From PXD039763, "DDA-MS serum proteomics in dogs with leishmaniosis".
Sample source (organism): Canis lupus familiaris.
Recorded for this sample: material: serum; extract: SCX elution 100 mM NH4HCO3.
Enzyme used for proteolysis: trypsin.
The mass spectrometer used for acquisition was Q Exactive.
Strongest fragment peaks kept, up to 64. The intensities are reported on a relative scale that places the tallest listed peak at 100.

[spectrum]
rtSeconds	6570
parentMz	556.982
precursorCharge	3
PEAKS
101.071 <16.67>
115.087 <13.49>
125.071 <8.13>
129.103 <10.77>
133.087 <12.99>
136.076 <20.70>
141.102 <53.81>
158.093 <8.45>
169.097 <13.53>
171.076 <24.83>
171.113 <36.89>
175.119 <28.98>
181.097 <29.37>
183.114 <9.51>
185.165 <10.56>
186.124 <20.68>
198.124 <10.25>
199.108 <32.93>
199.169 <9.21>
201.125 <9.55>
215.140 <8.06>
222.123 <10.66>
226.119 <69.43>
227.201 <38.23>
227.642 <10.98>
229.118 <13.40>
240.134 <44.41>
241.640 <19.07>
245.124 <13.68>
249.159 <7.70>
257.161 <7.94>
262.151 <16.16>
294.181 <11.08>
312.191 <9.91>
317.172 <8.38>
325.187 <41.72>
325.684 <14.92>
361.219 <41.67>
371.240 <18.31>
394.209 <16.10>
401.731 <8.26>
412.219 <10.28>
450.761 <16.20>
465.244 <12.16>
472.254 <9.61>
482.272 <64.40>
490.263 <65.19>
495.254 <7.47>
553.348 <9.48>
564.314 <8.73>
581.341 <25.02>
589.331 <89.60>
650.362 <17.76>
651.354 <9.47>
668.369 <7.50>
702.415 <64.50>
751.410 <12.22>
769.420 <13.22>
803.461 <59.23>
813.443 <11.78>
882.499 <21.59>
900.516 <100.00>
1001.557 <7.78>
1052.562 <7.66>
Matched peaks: imm Q = 101.07; y1-NH3 = 158.09; b3-NH3++ = 169.10; internal-TP-CO = 171.11; y1 = 175.12; internal-TP-H2O = 181.10; b1 = 186.12; internal-PQ-CO = 198.12; internal-TP = 199.11; internal-VE-CO = 201.13; internal-TL = 215.14; internal-PQ = 226.12; internal-VE = 229.12; b2-NH3 = 240.13; b4++ = 241.64; y2-NH3 = 245.12; b2 = 257.16; y2 = 262.15; internal-PTL-H2O = 294.18; internal-PTL = 312.19; internal-PQV = 325.19; b6-H2O++ = 325.68; y3 = 361.22; internal-PQVS = 412.22; y8++ = 450.76; b4-NH3 = 465.24; y4-H2O = 472.25; b4 = 482.27; y4 = 490.26; a5 = 553.35; b5-NH3 = 564.31; b5 = 581.34; y5 = 589.33; b6-H2O = 650.36; b6 = 668.37; y6 = 702.42; b7-H2O = 751.41; b7 = 769.42; y7 = 803.46; y8-H2O = 882.50; y8 = 900.52; y9 = 1001.56
Sequence: (cam)-KAPQVSTPTLVEVSR - 85%
PTMs: carbamidomethylation on the N-terminus; Share of listed intensity explained: 78%; Cleavages seen: 13 of 14; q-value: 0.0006; Source protein: Albumin (ALB, P49822); Taxon: Canis lupus